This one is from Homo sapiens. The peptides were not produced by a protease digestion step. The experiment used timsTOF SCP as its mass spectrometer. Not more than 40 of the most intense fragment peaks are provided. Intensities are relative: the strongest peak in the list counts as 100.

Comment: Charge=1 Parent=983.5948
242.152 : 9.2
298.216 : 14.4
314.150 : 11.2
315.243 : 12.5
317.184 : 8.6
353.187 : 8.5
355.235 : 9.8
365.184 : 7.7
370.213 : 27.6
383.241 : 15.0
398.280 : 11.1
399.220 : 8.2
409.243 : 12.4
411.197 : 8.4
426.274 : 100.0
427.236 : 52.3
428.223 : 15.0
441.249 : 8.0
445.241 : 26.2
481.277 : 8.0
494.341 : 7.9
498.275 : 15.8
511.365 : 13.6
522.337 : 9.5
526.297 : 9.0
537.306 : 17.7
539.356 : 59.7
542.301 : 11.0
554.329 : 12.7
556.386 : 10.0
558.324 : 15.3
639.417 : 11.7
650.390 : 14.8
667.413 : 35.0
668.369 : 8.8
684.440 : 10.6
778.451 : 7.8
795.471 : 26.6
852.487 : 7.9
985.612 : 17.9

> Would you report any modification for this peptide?
No modification to report.

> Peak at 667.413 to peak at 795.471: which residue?
The two peaks differ by 128.058; this matches glutamine (Q), residue mass 128.059.

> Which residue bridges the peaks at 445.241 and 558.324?
The match is leucine or isoleucine (L/I): gap 113.083, residue mass 113.084.

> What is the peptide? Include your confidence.
ALLQIQQGL, 0.99

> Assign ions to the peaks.
317.184 is y(3) | 445.241 is y(4) | 558.324 is y(5) | 298.216 is b(3) | 426.274 is b(4) | 539.356 is b(5) | 667.413 is b(6) | 795.471 is b(7) | 852.487 is b(8) | 427.236 is y(4)-18 | 409.243 is b(4)-17 | 522.337 is b(5)-17 | 650.390 is b(6)-17 | 778.451 is b(7)-17 | 398.280 is a(4) | 511.365 is a(5) | 639.417 is a(6) | 242.152 is int LQ | 314.150 is int QQG | 355.235 is int LLQ | 370.213 is int QIQ | 498.275 is int QIQQ